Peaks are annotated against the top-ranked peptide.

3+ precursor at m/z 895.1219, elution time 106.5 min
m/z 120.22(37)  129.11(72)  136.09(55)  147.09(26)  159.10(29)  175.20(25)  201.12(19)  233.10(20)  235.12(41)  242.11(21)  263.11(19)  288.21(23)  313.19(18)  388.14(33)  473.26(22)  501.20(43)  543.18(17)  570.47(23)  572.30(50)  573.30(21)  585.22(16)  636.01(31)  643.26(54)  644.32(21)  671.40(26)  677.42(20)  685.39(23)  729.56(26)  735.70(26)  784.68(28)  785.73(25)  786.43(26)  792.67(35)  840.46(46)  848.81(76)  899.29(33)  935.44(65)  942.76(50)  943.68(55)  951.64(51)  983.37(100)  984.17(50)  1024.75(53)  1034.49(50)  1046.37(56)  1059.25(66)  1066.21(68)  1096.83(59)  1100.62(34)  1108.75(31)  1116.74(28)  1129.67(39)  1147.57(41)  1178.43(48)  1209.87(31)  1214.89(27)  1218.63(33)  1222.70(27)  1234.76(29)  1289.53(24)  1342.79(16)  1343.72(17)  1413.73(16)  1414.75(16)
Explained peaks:
120.22	imm. F
136.09	imm. Y
175.20	y1
288.21	y2
636.01	b11²⁺
671.40	b12²⁺
677.42	y5
735.70	b13²⁺
792.67	b14²⁺
840.46	y6
848.81	b15²⁺
1100.62	y8
1234.76	y20²⁺
1342.79	y10
1413.73	y11
1414.75	y11 isotope
Match: KSADDFIDKHIAELIFYMEELR
Match confidence: 99%
PTMs: none
Monoisotopic mass: 2682.3363 Da
Precursor error: +2.8 ppm
Backbone bonds with an ion: 10 of 21
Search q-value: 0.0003
Species: Mus musculus
Measured neutral mass: 2682.344 Da

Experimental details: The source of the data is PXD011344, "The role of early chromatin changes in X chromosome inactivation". Species: Mus musculus. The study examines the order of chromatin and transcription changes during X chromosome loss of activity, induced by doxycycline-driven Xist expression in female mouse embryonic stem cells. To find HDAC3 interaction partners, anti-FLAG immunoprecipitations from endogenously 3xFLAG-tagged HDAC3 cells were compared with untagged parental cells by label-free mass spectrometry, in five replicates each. Proteolysis: trypsin. Mass spectrometer Orbitrap Fusion, fragmentation HCD. Expect fragment mass errors of up to 0.5 m/z.